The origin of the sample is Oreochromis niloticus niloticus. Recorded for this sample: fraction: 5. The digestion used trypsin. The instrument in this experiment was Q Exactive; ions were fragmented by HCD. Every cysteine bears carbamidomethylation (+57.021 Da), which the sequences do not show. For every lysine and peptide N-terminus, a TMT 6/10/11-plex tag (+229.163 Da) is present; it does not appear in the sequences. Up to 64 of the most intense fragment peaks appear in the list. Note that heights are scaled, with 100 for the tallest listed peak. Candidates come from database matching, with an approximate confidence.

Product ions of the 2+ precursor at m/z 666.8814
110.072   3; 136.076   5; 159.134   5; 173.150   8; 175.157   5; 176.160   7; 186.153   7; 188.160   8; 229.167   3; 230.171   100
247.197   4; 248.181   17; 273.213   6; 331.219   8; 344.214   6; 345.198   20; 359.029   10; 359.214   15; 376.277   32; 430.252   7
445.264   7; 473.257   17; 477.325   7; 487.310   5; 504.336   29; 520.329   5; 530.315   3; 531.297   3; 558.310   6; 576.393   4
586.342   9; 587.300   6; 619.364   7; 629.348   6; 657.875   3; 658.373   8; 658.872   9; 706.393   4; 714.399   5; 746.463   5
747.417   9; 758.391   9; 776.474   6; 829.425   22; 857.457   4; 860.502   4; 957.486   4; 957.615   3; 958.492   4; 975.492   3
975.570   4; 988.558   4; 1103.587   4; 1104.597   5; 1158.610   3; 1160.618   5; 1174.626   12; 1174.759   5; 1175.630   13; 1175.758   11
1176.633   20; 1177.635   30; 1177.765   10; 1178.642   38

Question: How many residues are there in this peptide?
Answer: Peptide length = 7 residues.

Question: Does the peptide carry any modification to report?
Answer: Nope.

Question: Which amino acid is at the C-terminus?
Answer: Lysine, K.

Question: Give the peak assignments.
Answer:
mz,ion
376.277,y1
504.336,y2
619.364,y3
747.417,y4
860.502,y5
988.558,y6
345.198,b1
473.257,b2
586.342,b3
714.399,b4
829.425,b5
957.486,b6
487.310,y2-NH3
445.264,a2
657.875,parent-H2O++
658.373,parent-NH3++
230.171,whole tag
658.872,parent-NH3++ isotope
958.492,b6 isotope

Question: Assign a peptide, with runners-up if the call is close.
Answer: {"DQIQDQK": "99%"}

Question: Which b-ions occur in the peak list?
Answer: b1, b2, b3, b4, b5 and b6.